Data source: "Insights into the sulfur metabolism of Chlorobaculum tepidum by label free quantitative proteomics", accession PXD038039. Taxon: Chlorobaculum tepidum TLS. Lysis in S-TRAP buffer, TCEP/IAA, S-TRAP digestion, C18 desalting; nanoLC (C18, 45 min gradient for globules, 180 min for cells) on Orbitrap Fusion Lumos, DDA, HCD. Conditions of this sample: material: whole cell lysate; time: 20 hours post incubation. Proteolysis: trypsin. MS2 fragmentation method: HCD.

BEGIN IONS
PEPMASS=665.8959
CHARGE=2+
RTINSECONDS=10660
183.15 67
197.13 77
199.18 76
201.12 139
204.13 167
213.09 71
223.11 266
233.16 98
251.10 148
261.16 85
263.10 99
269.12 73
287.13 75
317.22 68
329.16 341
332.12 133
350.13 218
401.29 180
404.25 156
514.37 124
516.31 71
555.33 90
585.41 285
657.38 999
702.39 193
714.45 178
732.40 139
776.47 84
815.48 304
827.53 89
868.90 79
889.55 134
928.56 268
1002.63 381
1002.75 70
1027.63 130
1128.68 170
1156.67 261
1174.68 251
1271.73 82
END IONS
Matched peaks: 516.31 y4+, 776.47 y6+ +FL, 889.55 y7+ +L, 1002.63 y8+ +L, 1174.68 y10+ +GD, 329.16 b3+ +RGD, 555.33 b5+ +LL, 702.39 b6+ +F, 815.48 b7+ +L, 928.56 b8+ +L, 1027.63 b9+ +V, 1156.67 b10+ +E, 287.13 y2-NH3+, 1128.68 a10+, 657.38 precursor-NH3++, 233.16 internal LF-CO, 261.16 internal LF
Peptide: RGDLLFLLVER (high)
Mods: none
Calculated mass: 1329.7769 Da
Bonds covered: 9 of 10
Neutral mass: 1329.777 Da
Order not shown by the fragments: G2-D3